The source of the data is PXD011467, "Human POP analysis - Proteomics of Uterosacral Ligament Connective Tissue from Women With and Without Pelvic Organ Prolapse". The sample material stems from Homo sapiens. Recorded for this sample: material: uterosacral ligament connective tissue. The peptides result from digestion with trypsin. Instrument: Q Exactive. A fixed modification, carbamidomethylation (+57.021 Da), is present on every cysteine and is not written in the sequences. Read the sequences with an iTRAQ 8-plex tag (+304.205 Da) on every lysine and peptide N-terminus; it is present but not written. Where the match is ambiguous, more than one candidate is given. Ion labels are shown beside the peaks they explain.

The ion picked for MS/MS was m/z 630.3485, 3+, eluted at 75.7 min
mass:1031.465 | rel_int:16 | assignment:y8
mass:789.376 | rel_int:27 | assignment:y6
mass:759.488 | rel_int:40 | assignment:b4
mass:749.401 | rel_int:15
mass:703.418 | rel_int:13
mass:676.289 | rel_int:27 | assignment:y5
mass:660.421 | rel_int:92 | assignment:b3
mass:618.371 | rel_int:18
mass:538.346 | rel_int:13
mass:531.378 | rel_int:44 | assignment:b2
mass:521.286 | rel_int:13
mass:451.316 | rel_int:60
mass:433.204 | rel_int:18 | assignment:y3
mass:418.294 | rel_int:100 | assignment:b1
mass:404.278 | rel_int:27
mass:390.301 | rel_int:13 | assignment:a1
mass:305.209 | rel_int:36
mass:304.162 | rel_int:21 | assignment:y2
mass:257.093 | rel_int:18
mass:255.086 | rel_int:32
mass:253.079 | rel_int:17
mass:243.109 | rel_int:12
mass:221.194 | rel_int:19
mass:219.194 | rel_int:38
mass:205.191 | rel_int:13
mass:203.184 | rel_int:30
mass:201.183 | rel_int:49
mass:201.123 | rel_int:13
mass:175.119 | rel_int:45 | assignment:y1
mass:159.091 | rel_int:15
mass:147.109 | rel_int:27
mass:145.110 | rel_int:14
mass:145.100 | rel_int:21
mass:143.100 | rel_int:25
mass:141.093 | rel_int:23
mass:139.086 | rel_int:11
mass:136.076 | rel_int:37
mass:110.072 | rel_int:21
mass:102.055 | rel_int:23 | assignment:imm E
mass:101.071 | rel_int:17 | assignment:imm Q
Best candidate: ILEVVNQIQDEER
Probability: 0.99
Modifications: only the fixed ones | Molecular formula: C74[13C]7H137N22[15N]O28 | Calculated mass: 1888.0209 Da | Mass error: +1.5 ppm | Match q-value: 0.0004 | Source protein: Endonuclease domain-containing 1 protein (ENDOD1, O94919) | Organism: Homo sapiens | Precursor neutral mass: 1888.024 Da